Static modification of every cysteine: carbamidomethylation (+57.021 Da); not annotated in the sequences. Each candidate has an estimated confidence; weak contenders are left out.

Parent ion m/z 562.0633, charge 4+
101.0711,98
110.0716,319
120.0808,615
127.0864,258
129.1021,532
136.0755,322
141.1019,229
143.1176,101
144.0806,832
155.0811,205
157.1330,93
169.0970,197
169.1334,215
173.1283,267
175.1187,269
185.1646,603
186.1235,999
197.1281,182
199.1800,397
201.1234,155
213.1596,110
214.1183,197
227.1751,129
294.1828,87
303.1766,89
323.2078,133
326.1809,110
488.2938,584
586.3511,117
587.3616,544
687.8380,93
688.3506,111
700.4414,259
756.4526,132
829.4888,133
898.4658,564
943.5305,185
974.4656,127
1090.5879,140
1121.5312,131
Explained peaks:
175.1187 y1 +R
303.1766 y2 +Q
488.2938 y4 +GK
587.3616 y5 +V
294.1828 y5(2+)
700.4414 y6 +L
829.4888 y7 +E
943.5305 y8 +N
214.1183 b2 +NV
186.1235 a2
101.0711 Q immonium
120.0808 F immonium
Assignment: NVLSLTNKGEVFNELVGKQR
Estimated probability: 90%
PTMs: none; Formula: C98H165N29O31; Calculated monoisotopic mass: 2244.2226 Da; Precursor mass error: +0.7 ppm; Bonds covered: 8 of 19; Protein's organism: Homo sapiens

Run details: Sampled organism(s): Homo sapiens. Conditions of this sample: material: primary fibroblasts; treatment: interleukin 1-beta; extract: cytoplasmic fraction; method: Q Exactive, data-dependent, label-free. The sample was digested using trypsin. Precursors were fragmented using HCD.